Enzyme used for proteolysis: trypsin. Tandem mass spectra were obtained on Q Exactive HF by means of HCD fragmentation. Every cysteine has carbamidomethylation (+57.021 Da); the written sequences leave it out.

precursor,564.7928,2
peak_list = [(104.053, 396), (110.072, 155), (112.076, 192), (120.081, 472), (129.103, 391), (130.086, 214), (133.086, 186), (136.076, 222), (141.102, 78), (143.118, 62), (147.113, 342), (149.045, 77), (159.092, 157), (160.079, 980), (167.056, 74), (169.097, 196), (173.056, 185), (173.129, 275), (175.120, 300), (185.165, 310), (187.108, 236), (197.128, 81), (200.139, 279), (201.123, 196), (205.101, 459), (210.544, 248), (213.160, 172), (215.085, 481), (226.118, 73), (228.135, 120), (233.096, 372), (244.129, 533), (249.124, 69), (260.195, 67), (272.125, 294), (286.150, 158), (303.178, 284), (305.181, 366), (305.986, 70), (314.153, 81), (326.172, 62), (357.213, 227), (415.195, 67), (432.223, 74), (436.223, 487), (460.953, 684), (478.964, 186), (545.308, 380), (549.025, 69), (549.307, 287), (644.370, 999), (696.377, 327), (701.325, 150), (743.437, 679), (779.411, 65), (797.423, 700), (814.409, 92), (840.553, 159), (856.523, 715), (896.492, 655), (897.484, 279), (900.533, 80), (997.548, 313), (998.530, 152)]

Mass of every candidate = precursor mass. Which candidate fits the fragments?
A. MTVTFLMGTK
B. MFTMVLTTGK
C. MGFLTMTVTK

A

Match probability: 99%
Annotation: 104.053 = immonium M | 120.081 = immonium F | 129.103 = y1-H2O | 130.086 = y1-NH3 | 147.113 = y1 | 205.101 = a2 | 215.085 = b2-H2O | 233.096 = b2 | 305.181 = y3 | 314.153 = b3-H2O | 436.223 = y4 | 549.307 = y5 | 696.377 = y6 | 779.411 = y7-H2O | 797.423 = y7 | 896.492 = y8 | 997.548 = y9